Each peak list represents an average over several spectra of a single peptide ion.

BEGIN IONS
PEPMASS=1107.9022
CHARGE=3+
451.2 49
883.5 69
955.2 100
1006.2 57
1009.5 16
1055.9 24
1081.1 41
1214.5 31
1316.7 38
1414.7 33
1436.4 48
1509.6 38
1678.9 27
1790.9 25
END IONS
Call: [iTRAQ8plex]-K[iTRAQ8plex]ENYLC[Carbamidomethyl]DITYVTNSELGFDYLR (60%); else something else (40%)
Interpreted peaks: 955.2 [b10^2+], 883.5 [y7], 451.2 [y3], 1436.4 [b19^2+], 1081.1 [y18-H2O^2+], 1790.9 [y15]

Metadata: Taxon: Arabidopsis thaliana. Spectra were acquired by CID fragmentation. Low-resolution MS/MS; allow 0.5 m/z on fragment masses.